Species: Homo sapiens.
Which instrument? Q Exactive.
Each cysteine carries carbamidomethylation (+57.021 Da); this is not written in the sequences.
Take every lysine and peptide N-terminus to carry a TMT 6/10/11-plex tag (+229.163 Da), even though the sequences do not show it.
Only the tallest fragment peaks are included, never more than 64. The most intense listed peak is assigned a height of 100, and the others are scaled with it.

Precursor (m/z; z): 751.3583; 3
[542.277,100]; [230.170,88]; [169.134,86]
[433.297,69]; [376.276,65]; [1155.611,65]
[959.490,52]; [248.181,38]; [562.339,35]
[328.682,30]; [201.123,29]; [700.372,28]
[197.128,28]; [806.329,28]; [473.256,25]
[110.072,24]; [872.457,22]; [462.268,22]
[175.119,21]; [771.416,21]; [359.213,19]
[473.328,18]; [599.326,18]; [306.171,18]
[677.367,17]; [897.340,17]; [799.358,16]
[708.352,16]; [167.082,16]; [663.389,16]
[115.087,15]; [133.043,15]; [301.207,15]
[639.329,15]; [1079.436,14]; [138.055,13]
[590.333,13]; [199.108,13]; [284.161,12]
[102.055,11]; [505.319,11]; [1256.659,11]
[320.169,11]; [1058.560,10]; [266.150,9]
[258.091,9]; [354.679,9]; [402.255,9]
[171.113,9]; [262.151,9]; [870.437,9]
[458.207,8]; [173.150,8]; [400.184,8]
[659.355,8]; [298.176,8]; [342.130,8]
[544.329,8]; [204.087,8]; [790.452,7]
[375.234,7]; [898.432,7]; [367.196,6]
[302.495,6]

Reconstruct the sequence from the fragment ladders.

The precursor at m/z 751.3583 with charge 3+ has a neutral mass of 2251.053 Da.

Reading from the C-terminal end, the y series starts at water plus a proton (19.018):
y1 175.119: +156.101 = R
y2 262.151: +87.032 = S
y3 375.234: +113.083 = L/I
y4 462.268: +87.034 = S
y5 599.326: +137.058 = H
y6 700.372: +101.046 = T
y7 771.416: +71.044 = A
y8 872.457: +101.041 = T
y9 959.490: +87.033 = S
y10 1058.560: +99.070 = V
y11 1155.611: +97.051 = P
y12 1256.659: +101.048 = T
The whole peptide (MH+) lies 995.40 above the last y ion, matching a gap, not read here

b series (read from the N-terminus; start 1.007, a proton):
b1 359.213: +358.206 = E with the terminal +229.16
b2 473.256: +114.043 = N
b? 897.340: +424.084 = a gap, not read here

Given the precursor mass, the b ion at 897.340 and the y ion at 1256.659 break bonds that are 99.07 apart: V

Sequence with mass gaps: EN[424.084 Da]VTPVSTATHSLSR. L = Leu or Ile.

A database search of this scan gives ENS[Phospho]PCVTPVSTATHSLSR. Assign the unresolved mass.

S[Phospho]PC[Carbamidomethyl] accounts for the 424.084 gap (calc. 424.082).
Whole peptide: calculated 2251.051 Da, measured 2251.053.

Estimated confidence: 0.99
Assignments: y1 (175.119), y2 (262.151), y3 (375.234), y4 (462.268), y5 (599.326), y6 (700.372), y7 (771.416), y8 (872.457), y9 (959.490), y10 (1058.560), y11 (1155.611), y12 (1256.659), b1 (359.213), b2 (473.256), b5 (897.340), b3-H3PO4 (542.277), b4-H3PO4 (639.329), b5-H3PO4 (799.358), b6-H3PO4 (898.432), b7-H2O (1079.436), int PVS-H2O (266.150), int PVS (284.161), int VTP (298.176), int PCVT (458.207), E immonium (102.055), H immonium (110.072), C(cam) immonium (133.043), whole tag (230.170)